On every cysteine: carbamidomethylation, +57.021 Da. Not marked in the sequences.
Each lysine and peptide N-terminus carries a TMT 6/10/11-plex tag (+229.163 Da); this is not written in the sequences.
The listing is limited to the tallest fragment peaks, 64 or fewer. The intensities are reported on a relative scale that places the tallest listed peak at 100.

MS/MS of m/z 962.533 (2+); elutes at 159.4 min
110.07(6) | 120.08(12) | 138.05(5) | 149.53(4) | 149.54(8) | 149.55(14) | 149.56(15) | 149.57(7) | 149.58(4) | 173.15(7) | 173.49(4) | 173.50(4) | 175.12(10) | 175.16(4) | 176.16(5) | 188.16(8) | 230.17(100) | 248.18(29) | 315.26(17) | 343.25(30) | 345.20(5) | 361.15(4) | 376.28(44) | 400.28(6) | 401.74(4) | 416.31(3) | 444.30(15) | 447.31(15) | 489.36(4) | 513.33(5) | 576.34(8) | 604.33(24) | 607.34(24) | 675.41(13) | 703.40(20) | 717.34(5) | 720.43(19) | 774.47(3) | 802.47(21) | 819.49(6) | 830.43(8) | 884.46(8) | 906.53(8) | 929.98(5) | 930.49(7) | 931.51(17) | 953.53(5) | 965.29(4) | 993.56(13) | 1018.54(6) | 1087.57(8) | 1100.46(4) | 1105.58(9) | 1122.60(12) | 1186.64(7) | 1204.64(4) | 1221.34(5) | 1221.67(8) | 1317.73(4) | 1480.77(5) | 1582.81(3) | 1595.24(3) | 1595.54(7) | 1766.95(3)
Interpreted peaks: 376.28 is y_1 | 447.31 is y_2 | 607.34 is y_3 | 720.43 is y_4 | 819.49 is y_5 | 906.53 is y_6 | 993.56 is y_7 | 1122.60 is y_8 | 1221.67 is y_9 | 1480.77 is y_11 | 343.25 is b_1 | 444.30 is b_2 | 604.33 is b_3 | 703.40 is b_4 | 802.47 is b_5 | 931.51 is b_6 | 1018.54 is b_7 | 1105.58 is b_8 | 1204.64 is b_9 | 1317.73 is b_10 | 1087.57 is b_8-H2O | 1186.64 is b_9-H2O | 315.26 is a_1 | 416.31 is a_2 | 576.34 is a_3 | 675.41 is a_4 | 774.47 is a_5 | 953.53 is prec-H2O^2 | 361.15 is TCV internal | 230.17 is tag ion
Peptide call: LTCVVESSVLCAK [confident, 99%]
Chemical formula: C77[13C]8H148N18[15N]2O25S2 | Backbone bonds with an ion: 12 of 12 | Measured neutral mass: 1923.051 Da

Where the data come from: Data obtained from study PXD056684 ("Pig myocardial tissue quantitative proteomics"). The material is from Sus scrofa domesticus. Myocardial proteins were digested with trypsin on 30K filters and labelled with TMT10plex. Peptides were separated on a 50 cm C18 nano-column with a 300 min gradient and analysed on an Orbitrap Fusion by DDA with HCD fragmentation. The sample: strain: Large White; material: myocardial tissue. Protease used: trypsin. Note that the data were acquired on Orbitrap Fusion with HCD fragmentation.